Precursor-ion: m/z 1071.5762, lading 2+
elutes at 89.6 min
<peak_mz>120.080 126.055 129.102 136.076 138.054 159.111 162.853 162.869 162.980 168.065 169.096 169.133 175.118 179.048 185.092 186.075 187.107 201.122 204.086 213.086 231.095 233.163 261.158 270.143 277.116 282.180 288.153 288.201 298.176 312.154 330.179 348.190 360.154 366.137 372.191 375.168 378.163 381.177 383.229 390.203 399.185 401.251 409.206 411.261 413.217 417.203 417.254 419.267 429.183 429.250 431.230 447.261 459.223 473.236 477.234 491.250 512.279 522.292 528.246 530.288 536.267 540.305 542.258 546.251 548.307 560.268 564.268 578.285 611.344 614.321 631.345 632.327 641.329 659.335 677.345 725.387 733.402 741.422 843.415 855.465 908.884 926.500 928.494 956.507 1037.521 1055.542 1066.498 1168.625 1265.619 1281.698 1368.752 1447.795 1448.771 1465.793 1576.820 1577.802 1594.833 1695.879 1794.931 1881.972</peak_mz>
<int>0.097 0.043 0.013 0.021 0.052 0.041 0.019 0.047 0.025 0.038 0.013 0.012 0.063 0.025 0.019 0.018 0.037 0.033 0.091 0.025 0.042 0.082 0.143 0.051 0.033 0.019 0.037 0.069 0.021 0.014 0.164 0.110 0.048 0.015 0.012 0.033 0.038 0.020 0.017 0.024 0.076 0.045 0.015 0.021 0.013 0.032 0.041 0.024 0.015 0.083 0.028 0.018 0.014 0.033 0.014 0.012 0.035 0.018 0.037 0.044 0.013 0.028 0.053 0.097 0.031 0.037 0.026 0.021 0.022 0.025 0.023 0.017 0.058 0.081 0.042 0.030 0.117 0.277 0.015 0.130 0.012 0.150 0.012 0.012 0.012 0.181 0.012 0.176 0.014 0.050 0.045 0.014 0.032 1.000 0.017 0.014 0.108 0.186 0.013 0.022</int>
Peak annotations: 120.080 [Imm-F], 159.111 [SV-CO internal], 169.096 [SV-H2O internal], 175.118 [y1], 185.092 [PS internal], 187.107 [SV internal], 201.122 [LS internal], 213.086 [TE-H2O internal], 231.095 [TE internal], 233.163 [a2], 261.158 [b2], 270.143 [SVT-H2O internal], 288.153 [SVT internal], 288.201 [y2], 298.176 [PSL internal], 330.179 [b3-H2O], 348.190 [b3], 411.261 [PSLL internal], 429.250 [b4-H2O], 447.261 [b4], 548.307 [b5], 659.335 [b6-H2O], 677.345 [b6], 733.402 [y13 2+], 741.422 [y6], 843.415 [b8-H2O], 855.465 [y7], 926.500 [y8], 956.507 [b9-H2O], 1055.542 [y9], 1168.625 [y10], 1281.698 [y11], 1368.752 [y12], 1447.795 [y13-H2O], 1448.771 [y13-NH3], 1465.793 [y13], 1576.820 [y14-H2O], 1577.802 [y14-NH3], 1594.833 [y14], 1695.879 [y15], 1881.972 [y17]
Shortlist:
  FLSVTEPSLLEANPNLEIR [0.99]
Chemical formula: C96H156N24O31
Bonds covered: 14 of 18
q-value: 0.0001

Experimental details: The sample under study is from Marchantia polymorpha. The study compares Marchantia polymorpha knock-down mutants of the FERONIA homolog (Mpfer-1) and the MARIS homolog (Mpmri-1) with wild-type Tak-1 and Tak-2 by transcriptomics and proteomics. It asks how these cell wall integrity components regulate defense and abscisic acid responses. Sample conditions: run type: fraction series; material: thallus with rhizoids; pooled conditions: Tak-1, Tak-2, Mpfer-1, Mpmri-1; extract: strong cation exchange fractionation; fraction: SCX fraction 7. Cleavage enzyme: trypsin. For these measurements the instrument was Q Exactive Plus and fragmentation was done by HCD.